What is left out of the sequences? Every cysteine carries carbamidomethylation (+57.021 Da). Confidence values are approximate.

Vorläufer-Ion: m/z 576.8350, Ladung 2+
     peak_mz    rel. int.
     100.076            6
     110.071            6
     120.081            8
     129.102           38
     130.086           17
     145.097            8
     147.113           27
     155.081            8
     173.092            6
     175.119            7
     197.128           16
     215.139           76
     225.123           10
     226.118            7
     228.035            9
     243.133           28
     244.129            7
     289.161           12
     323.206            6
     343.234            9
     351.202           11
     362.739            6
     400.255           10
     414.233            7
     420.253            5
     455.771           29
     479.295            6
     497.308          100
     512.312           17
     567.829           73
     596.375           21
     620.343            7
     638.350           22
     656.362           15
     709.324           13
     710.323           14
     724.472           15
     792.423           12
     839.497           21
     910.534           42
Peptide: ELADKVPGPVK
Probability correct: 99%
Could also be: none close
Modifications: none; Calculated monoisotopic mass: 1151.6550 Da; Error: +0.4 ppm; Share of listed intensity explained: 85%; Cleavages seen: 9 of 10; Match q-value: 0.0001; Protein's organism: Marchantia polymorpha; Precursor neutral mass: 1151.655 Da; Order not shown by the fragments: P9-V10
Matched peaks: 147.113 is y1, 343.234 is y3, 400.255 is y4, 497.308 is y5, 596.375 is y6, 724.472 is y7, 362.739 is y7^2, 839.497 is y8, 420.253 is y8^2, 910.534 is y9, 455.771 is y9^2, 512.312 is y10^2, 243.133 is b2, 656.362 is b6, 129.102 is y1-18, 130.086 is y1-17, 225.123 is b2-18, 638.350 is b6-18, 792.423 is b8-18, 215.139 is a2, 567.829 is prec-18^2, 155.081 is int. PG, 197.128 is int. VP, 244.129 is int. DK, 351.202 is int. VPGP, 414.233 is int. ADKV

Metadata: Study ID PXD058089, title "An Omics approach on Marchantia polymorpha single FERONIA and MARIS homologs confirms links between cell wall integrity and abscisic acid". The sample was obtained from Marchantia polymorpha. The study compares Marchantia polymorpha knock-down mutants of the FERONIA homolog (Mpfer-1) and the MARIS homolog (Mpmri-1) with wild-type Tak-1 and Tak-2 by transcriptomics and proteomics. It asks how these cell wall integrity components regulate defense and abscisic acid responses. Sample details: run type: fraction series; material: thallus with rhizoids; pooled conditions: Tak-1, Tak-2, Mpfer-1, Mpmri-1; extract: strong cation exchange fractionation; fraction: SCX fraction 7. enzyme=trypsin. Spectra were acquired by HCD fragmentation; the instrument was Q Exactive Plus.